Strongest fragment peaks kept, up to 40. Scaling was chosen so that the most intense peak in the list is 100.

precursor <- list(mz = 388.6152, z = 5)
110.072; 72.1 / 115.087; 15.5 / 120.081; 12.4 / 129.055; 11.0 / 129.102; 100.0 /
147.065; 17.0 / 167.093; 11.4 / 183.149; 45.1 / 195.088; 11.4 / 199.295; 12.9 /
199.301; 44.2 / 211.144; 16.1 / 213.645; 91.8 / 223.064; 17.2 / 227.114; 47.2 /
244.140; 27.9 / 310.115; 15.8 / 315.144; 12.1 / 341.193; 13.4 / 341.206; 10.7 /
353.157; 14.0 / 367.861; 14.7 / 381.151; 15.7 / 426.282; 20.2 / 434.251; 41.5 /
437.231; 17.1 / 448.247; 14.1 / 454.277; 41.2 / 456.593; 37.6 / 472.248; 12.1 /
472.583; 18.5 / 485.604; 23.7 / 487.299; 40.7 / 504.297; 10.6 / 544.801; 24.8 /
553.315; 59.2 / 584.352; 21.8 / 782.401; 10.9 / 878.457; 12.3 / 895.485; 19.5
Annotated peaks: 782.401 -> y6; 895.485 -> y7; 448.247 -> y7²⁺; 553.315 -> y9²⁺; 472.248 -> y12³⁺; 244.140 -> b2; 341.193 -> b3; 454.277 -> b4; 129.102 -> y1-H2O; 878.457 -> y7-NH3; 544.801 -> y9-NH3²⁺; 227.114 -> b2-NH3; 426.282 -> a4; 310.115 -> internal N[+0.9840]GH; 381.151 -> internal AN[+0.9840]GH; 110.072 -> immonium H; 472.583 -> y12³⁺ 13C
Leading candidate: SRPLAN[+0.9840]GHPILNNNHRK (0.85)
Cleavages seen: 7 of 16
Protein: Ceramide synthase 2 (CERS2, Q96G23)
Protein positions: 362-378
Measured neutral mass: 1938.040 Da

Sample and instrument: This one is from Homo sapiens. Conditions of this sample: strain: HEK293; material: cells; method: SILAC labelling; fraction: 01. The digesting enzyme was trypsin. For these spectra the fragmentation method was HCD.